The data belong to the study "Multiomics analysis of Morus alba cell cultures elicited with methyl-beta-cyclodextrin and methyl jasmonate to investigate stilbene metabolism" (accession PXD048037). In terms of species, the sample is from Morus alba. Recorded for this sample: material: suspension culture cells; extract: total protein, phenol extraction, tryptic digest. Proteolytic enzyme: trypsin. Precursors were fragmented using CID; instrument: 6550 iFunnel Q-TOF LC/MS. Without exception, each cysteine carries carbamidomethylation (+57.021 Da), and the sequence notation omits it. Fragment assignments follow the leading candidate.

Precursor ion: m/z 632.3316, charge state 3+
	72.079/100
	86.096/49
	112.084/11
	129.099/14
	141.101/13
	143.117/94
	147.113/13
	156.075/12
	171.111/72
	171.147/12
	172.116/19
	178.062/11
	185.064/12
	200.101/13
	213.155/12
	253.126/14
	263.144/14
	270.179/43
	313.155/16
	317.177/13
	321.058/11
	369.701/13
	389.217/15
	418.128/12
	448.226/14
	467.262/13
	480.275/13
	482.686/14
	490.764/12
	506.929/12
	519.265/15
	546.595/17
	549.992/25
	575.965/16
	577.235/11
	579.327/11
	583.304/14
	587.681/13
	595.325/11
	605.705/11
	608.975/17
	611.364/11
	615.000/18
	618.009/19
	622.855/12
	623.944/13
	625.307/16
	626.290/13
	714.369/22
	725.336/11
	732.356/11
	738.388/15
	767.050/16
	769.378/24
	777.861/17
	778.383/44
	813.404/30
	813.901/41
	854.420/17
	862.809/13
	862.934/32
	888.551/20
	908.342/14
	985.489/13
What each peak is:
- y1, 156.075
- y2, 253.126
- y5, 625.307
- y5++, 313.155
- y6, 738.388
- y6++, 369.701
- y10++, 583.304
- y14++, 813.404
- y15++, 862.934
- b2, 171.111
- b3, 270.179
- y13-NH3++, 769.378
- y15-NH3++, 854.420
- a2, 143.117
- internal AQ, 200.101
- immonium V, 72.079
- immonium L/I, 86.096
- y14++ isotope, 813.901
Candidates, best first:
#1 AVVAQFNADQLLTDRPH (moderate)
Measured neutral mass: 1893.973 Da